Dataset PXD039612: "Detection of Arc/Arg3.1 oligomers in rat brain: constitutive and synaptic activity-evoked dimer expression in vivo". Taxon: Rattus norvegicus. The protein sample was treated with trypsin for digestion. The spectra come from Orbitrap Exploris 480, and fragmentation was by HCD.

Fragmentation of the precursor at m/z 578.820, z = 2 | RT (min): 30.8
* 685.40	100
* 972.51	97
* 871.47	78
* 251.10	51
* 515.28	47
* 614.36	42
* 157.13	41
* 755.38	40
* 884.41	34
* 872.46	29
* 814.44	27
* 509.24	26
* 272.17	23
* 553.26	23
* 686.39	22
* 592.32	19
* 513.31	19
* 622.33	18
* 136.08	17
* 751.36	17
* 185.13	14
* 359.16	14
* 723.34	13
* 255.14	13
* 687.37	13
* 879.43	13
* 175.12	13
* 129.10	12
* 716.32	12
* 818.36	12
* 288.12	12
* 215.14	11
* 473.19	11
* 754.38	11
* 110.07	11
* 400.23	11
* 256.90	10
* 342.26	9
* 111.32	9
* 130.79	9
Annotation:
m/z 157.13: a2
m/z 175.12: y1
m/z 185.13: b2
m/z 215.14: int LT
m/z 255.14: y2-NH3
m/z 272.17: y2
m/z 288.12: int TGE
m/z 359.16: int TGEA
m/z 400.23: y3
m/z 513.31: y4
m/z 614.36: y5
m/z 685.40: y6
m/z 814.44: y7
m/z 871.47: y8
m/z 972.51: y9
First choice: ALTGEATLQPR (prob. 0.99)
Formula: C49H85N15O17; Calculated mass: 1155.6248 Da; Intensity explained: 51%; Bonds covered: 9 of 10; Stretches of unproven order: A1-L2